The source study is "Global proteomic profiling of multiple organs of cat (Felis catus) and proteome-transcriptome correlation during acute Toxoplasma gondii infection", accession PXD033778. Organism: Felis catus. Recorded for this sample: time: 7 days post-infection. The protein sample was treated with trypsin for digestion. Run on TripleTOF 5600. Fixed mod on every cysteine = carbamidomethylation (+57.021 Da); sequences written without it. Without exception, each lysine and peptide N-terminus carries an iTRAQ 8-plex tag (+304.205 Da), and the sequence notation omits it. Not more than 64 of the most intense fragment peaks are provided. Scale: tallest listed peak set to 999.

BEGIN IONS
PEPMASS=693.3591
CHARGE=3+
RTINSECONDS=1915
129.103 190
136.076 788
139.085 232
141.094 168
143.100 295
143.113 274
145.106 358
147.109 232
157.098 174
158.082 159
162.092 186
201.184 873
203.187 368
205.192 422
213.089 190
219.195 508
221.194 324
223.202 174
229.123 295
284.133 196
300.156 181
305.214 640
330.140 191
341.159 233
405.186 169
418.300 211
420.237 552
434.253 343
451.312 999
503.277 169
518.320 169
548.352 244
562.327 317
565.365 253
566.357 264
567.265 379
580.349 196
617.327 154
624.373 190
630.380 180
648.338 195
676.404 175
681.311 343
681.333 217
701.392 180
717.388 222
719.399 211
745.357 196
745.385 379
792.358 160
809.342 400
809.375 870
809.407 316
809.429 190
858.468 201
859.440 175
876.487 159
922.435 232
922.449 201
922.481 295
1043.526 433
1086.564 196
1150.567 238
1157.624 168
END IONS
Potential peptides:
  DM[Oxidation]NQILDAYENK: confident, 99%
Modified residues: oxidation on M2; Formula: C75[13C]14H144N22[15N]2O30S; Intensity explained: 32%; Protein: Tryptophan--tRNA ligase, cytoplasmic (WARS1, A0ABI7XNA1); Protein positions: 147-158; Protein's organism: Felis catus
Peak identities: [(136.08, "imm Y"), (300.16, "internal-LDA"), (420.24, "b1"), (451.31, "y1"), (503.28, "b2-64"), (565.37, "y2"), (567.27, "b2"), (676.40, "y3-18"), (681.31, "b3"), (792.36, "b4-17"), (809.38, "b4"), (922.45, "b5"), (1043.53, "y6"), (1086.56, "b7-64"), (1150.57, "b7")]